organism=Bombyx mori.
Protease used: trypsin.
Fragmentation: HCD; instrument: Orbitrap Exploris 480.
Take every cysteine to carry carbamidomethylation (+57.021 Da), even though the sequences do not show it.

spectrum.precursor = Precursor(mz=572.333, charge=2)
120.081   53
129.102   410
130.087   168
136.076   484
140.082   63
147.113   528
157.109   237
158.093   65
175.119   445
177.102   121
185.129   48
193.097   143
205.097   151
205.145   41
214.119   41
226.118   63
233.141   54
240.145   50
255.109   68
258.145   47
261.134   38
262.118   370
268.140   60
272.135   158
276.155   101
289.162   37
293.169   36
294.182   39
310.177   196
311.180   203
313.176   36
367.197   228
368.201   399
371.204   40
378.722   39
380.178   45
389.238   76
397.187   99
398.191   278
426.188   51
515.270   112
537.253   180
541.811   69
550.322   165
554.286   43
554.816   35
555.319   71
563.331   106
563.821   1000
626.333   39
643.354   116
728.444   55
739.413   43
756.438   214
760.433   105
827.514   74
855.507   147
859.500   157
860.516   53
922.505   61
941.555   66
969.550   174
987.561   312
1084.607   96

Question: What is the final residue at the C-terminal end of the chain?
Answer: Arginine, symbol R.

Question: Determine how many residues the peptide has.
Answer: Residue count: 10.

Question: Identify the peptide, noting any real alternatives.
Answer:
  RQVGTTLVNR, probability 99%

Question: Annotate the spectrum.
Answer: 175.119 (y1); 289.162 (y2); 760.433 (y7); 859.500 (y8); 987.561 (y9); 643.354 (b6); 756.438 (b7); 378.722 (b7^2+); 855.507 (b8); 969.550 (b9); 157.109 (y1-H2O); 158.093 (y1-NH3); 272.135 (y2-NH3); 371.204 (y3-NH3); 293.169 (y5-NH3^2+); 268.140 (b2-NH3); 626.333 (b6-NH3); 313.176 (b6-H2O^2+); 739.413 (b7-NH3); 728.444 (a7); 827.514 (a8); 941.555 (a9); 563.331 (p-H2O^2+); 563.821 (p-NH3^2+); 258.145 (int(VGT))

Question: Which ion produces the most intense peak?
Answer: The peak at m/z 563.821 is assigned to p-NH3^2+, which represents the whole peptide after loss of ammonia.